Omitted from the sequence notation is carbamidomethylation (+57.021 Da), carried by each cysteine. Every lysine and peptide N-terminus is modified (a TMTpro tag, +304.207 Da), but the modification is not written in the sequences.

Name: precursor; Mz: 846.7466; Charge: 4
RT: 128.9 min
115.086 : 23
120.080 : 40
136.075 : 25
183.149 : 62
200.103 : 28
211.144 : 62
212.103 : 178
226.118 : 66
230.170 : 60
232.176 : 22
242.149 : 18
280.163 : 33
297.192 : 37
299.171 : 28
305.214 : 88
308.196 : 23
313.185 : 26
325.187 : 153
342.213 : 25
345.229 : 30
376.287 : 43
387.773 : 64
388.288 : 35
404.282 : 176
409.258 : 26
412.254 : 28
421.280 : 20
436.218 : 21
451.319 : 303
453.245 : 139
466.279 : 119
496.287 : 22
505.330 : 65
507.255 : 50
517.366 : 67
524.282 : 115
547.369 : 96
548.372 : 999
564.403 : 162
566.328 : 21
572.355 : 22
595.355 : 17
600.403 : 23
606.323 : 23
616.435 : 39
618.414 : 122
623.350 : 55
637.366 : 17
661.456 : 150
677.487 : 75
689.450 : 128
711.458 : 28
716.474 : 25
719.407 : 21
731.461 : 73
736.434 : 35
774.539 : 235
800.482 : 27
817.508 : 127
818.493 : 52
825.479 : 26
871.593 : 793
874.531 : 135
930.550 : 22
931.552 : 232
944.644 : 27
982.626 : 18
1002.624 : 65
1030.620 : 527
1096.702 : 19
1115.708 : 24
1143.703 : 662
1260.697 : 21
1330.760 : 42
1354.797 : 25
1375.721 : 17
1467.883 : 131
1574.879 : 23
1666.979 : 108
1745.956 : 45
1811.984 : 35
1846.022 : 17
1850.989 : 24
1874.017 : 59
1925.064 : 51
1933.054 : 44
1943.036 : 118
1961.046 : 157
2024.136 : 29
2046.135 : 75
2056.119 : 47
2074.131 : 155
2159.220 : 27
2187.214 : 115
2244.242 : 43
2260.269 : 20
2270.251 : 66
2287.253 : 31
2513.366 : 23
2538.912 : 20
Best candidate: VLVDSLVDDDRTLQSLLTPQPPLLK
ID confidence: very strong, 99%
Mods: only the fixed ones | Calculated monoisotopic mass: 3382.9573 Da | Explained intensity: 36% | Bond coverage: 18 of 24 | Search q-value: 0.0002 | Protein match: MKIAA0225 protein (Nup205, Q6ZQG1) | Location: 1583-1607
Interpreted peaks: 871.593 y5; 451.319 y1; 774.539 y4; 404.282 b1; 564.403 y2; 1961.046 b15; 2074.131 b16; 1943.036 b15-H2O; 2187.214 b17; 305.214 intact tag; 677.487 y3; 2046.135 a16; 731.461 b4; 517.366 b2; 2270.251 b18-H2O; 387.773 y4^2; 1874.017 b14; 818.493 b5; 2056.119 b16-H2O; 1745.956 b13; 1933.054 a15; 376.287 a1; 616.435 b3; 2159.220 a17; 800.482 b5-H2O; 308.196 internal PPL; 2513.366 b20; 1260.697 b9; 421.280 internal PPLL; 1096.702 y7; 982.626 y6-NH3; 1846.022 a14; 1375.721 b10
Further peaks fit a co-eluting peptide: VTIAQGGVLPNIQAVLLPK (3+, m/z 847.20): 505.330 b2; 548.372 y2; 618.414 b3; 661.456 y3; 689.450 b4; 817.508 b5; 874.531 b6; 931.552 b7; 944.644 y6; 1030.620 b8; 1143.703 b9; 1354.797 b11; 1467.883 b12; 1666.979 b14

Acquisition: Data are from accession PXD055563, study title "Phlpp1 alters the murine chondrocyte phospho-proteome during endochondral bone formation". Sample from Mus musculus. Conditions of this sample: material: chondrocytes; extract: total protein (unenriched); fraction: 01. The sample was digested using trypsin. Instrument = Orbitrap Fusion Lumos.